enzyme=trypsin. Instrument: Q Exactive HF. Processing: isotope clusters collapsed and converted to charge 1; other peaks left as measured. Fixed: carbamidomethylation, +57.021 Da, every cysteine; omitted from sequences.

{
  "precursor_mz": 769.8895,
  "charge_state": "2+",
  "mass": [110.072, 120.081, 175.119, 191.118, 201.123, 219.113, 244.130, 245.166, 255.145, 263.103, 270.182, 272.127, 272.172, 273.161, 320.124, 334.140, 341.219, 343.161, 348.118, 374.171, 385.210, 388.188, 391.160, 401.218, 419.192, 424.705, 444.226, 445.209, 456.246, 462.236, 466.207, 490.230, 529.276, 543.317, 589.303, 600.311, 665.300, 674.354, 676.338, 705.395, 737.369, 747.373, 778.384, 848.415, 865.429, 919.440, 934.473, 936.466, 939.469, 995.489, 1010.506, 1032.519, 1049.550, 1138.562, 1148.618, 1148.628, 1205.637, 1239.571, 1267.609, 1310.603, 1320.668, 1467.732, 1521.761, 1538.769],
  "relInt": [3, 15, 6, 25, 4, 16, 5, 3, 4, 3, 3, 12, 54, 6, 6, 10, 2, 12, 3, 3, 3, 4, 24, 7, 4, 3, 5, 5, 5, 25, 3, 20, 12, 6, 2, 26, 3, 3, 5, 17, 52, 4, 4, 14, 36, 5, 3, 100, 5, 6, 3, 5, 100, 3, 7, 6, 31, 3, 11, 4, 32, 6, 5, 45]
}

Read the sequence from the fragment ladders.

The precursor m/z of 769.8895 at charge 2+ translates to a neutral mass of 1537.764 Da.

y series (read from the C-terminus; start 19.018, water plus a proton):
y1 175.119: +156.101 = R
y2 272.172: +97.053 = P
y3 401.218: +129.046 = E
y4 529.276: +128.058 = Q
y5 600.311: +71.035 = A
y6 737.369: +137.058 = H
y7 865.429: +128.060 = Q
y8 936.466: +71.037 = A
y9 1049.550: +113.084 = L/I
y10 1148.618: +99.068 = V
y11 1205.637: +57.019 = G
y12 1320.668: +115.031 = D
y13 1467.732: +147.064 = F
From the last y ion to the intact peptide (MH+): 71.04 = A

b series | from N-terminus | start H+ (1.007):
b2 219.113: +218.106 = maybe A + F; order not shown
b3 334.140: +115.027 = D
b4 391.160: +57.020 = G
b5 490.230: +99.070 = V
b7 674.354: +184.124 = maybe A + L/I; order not shown
b9 939.469: +265.115 = maybe H + Q; order not shown
b10 1010.506: +71.037 = A
b11 1138.562: +128.056 = Q
b12 1267.609: +129.047 = E
Remainder from the last b ion to MH+ minus water: 253.15 = maybe P + R; order not shown

The peptide assignment is AFDGVIAQHAQEPR, for which the calculated mass is 1537.764 Da. The masses do not tell L from I, so that choice is not read from the ladders.

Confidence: confident
Ion assignments:
H immonium 110.072
F immonium 120.081
y1 175.119
a2 191.118
b2 219.113
y2-NH3 255.145
int FD 263.103
int GVI 270.182
int DGV 272.127
y2 272.172
int FDG 320.124
b3 334.140
int GVIA 341.219
int DGVI 385.210
b4 391.160
y3 401.218
int FDGV 419.192
y7-NH3++ 424.705
a5 462.236
int HAQE 466.207
b5 490.230
y4 529.276
y5 600.311
b7 674.354
y6 737.369
y7 865.429
y8-NH3 919.440
y8 936.466
b9 939.469
b10 1010.506
y9-NH3 1032.519
y9 1049.550
b11 1138.562
y10 1148.618
y11 1205.637
b12 1267.609
y12 1320.668
y13 1467.732
prec 1538.769